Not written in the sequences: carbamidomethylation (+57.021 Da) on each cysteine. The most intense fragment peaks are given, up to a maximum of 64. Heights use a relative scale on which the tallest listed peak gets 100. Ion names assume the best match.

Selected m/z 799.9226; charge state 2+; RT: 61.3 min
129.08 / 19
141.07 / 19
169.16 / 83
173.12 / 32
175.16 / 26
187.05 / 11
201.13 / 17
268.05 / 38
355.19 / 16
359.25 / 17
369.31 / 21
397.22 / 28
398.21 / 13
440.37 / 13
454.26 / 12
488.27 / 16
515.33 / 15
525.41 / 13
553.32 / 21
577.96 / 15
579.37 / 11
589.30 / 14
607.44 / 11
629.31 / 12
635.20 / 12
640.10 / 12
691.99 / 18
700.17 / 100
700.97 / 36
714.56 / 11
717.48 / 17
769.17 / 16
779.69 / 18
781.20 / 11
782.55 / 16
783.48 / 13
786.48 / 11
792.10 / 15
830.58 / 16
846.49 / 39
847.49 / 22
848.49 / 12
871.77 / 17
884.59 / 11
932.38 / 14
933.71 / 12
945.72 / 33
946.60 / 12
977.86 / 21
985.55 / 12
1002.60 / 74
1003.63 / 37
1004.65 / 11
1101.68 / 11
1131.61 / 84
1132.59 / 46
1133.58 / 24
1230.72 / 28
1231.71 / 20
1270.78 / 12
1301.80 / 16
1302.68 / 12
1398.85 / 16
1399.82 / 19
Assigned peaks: 173.12 is a2; 175.16 is y1; 201.13 is b2; 359.25 is y3; 369.31 is b4; 440.37 is a5; 488.27 is y4; 579.37 is b6-H2O; 589.30 is y5; 700.17 is y13++; 717.48 is y6; 846.49 is y7; 847.49 is y7 M+1; 945.72 is y8; 946.60 is y8 M+1; 985.55 is y9-NH3; 1002.60 is y9; 1003.63 is y9 M+1; 1131.61 is y10; 1132.59 is y10 M+1; 1230.72 is y11; 1231.71 is y11 M+1; 1301.80 is y12; 1302.68 is y12 M+1; 1398.85 is y13
ID: SLPAVEGVEQTEALR
Confidence in the match: almost certain, 99%
Backbone bonds with an ion: 12 of 14 | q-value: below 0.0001 | Protein's organism: Toxoplasma gondii | Precursor neutral mass: 1597.831 Da

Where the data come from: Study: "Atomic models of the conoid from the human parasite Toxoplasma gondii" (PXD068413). The sample comes from Toxoplasma gondii. Proteins were cut into peptides with trypsin. Spectra from Orbitrap Eclipse. Fragment masses are of low resolution, good to about 0.5 m/z.